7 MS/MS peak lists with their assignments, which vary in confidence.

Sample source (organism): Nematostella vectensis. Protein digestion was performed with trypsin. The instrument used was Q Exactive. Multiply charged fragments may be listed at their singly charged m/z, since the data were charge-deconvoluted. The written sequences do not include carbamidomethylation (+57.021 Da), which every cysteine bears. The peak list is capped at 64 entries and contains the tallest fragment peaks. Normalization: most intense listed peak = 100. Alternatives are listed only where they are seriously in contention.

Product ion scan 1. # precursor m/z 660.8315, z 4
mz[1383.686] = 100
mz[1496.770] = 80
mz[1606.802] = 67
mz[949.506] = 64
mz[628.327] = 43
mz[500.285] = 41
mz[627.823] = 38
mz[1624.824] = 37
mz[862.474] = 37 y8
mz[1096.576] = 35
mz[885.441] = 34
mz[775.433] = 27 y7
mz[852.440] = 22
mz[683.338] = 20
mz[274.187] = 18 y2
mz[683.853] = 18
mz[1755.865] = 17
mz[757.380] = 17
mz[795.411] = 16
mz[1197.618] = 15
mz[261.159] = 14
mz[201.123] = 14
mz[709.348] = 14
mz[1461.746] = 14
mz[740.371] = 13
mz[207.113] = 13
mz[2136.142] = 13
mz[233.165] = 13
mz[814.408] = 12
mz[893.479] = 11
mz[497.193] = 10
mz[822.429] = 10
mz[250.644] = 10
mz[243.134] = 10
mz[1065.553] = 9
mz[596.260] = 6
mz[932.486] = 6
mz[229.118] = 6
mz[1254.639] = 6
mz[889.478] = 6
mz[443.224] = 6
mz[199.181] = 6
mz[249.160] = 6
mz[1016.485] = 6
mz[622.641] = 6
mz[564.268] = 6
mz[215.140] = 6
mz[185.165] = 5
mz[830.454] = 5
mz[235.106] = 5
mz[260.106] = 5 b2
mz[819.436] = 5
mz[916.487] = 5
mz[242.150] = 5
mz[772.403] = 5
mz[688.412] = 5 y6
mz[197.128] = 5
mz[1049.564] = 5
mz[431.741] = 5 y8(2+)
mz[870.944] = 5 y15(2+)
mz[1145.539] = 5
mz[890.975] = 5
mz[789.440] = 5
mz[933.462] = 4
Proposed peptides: {"QMADINNLFTEQIM(+15.99)LSSKSQAVR": "70%"}
Neutral mass: 2639.297 Da

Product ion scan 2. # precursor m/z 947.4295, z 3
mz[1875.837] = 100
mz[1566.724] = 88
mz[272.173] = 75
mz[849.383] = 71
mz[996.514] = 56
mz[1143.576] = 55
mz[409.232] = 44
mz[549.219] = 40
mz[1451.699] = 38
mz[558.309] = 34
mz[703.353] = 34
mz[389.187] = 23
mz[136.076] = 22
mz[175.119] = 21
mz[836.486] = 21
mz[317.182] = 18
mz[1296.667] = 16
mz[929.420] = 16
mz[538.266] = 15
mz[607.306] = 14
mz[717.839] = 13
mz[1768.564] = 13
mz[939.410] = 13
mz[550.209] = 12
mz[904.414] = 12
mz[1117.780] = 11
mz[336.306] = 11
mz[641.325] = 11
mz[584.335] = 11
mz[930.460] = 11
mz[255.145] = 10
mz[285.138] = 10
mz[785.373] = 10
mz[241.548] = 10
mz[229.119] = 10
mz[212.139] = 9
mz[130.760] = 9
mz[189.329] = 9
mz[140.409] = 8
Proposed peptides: unknown
Neutral mass: 2839.267 Da

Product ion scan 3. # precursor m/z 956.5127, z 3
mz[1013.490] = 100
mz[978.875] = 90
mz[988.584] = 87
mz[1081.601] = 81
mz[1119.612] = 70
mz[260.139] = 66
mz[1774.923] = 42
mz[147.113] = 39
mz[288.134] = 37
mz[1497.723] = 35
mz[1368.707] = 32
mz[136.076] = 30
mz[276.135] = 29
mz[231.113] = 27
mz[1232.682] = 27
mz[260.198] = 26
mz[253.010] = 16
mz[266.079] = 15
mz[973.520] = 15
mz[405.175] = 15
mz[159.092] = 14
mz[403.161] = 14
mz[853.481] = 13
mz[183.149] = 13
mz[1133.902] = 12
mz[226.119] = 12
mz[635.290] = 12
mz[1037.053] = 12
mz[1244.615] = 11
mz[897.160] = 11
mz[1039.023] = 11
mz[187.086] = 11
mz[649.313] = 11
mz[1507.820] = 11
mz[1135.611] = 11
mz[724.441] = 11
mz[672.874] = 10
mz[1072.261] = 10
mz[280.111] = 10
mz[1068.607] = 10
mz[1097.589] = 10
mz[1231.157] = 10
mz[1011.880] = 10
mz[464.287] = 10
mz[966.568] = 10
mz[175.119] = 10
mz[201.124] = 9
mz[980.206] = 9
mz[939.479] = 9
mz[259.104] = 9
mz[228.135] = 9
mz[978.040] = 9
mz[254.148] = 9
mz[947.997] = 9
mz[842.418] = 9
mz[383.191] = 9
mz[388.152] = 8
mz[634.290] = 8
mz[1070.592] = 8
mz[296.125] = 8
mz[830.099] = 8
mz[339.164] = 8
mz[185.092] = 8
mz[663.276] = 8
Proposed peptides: no confident match
Neutral mass: 2866.516 Da

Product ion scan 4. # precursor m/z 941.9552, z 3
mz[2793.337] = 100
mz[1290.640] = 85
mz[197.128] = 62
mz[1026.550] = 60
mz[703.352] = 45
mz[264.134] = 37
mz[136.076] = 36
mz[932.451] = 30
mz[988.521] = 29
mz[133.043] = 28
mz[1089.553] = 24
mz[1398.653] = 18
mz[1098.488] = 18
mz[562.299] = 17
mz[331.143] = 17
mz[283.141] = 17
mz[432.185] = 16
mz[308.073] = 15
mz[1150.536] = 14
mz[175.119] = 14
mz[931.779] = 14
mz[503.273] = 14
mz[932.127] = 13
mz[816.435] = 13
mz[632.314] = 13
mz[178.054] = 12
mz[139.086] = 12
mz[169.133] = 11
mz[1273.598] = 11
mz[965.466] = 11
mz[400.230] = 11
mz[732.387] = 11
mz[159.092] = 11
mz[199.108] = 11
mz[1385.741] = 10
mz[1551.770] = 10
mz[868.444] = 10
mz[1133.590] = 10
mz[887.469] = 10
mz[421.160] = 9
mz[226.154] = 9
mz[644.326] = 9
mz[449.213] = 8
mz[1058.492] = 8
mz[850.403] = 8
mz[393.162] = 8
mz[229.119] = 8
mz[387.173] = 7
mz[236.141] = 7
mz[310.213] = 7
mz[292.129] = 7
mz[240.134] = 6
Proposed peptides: no reliable match
Neutral mass: 2822.844 Da

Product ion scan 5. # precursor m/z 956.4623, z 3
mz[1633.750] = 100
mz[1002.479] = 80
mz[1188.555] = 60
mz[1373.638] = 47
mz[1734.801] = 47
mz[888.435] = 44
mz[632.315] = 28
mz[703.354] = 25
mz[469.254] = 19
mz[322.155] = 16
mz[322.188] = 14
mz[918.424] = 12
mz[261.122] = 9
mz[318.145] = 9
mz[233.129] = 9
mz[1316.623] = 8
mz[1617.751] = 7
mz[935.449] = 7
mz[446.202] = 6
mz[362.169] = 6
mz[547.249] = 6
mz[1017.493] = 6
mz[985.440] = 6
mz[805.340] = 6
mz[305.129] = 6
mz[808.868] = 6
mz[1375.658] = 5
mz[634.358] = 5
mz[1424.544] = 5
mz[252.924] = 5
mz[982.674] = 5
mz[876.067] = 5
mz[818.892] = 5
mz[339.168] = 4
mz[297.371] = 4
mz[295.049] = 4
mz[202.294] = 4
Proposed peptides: not identified
Neutral mass: 2866.365 Da

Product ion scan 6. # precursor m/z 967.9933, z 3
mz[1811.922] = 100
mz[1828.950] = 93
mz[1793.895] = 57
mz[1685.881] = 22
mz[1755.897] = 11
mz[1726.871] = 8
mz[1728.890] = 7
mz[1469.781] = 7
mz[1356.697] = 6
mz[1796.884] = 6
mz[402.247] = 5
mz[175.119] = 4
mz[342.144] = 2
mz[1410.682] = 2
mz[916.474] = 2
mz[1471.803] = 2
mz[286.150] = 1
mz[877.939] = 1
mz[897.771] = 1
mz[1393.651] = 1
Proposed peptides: no reliable match
Neutral mass: 2900.958 Da

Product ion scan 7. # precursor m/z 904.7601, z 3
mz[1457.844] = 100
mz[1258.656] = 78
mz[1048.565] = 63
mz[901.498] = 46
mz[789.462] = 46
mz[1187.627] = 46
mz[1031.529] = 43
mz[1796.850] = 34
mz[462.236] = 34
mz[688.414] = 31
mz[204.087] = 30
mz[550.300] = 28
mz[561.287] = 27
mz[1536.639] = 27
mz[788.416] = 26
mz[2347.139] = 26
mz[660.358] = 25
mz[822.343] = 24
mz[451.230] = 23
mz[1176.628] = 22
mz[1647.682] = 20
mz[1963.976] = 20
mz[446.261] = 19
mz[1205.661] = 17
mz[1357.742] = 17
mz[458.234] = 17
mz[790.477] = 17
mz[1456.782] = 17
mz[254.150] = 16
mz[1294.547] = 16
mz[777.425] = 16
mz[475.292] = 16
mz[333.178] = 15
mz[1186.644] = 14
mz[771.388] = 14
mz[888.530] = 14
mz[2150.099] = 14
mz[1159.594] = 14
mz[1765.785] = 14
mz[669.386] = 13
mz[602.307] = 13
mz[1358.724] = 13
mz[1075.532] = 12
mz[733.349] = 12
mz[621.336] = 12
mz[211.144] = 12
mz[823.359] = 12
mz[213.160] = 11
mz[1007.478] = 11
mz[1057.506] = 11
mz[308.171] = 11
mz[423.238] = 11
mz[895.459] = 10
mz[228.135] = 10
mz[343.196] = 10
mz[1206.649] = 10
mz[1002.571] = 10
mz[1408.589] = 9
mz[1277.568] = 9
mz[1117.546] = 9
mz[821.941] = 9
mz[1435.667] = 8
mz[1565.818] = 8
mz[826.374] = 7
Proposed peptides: not identified
Neutral mass: 2711.258 Da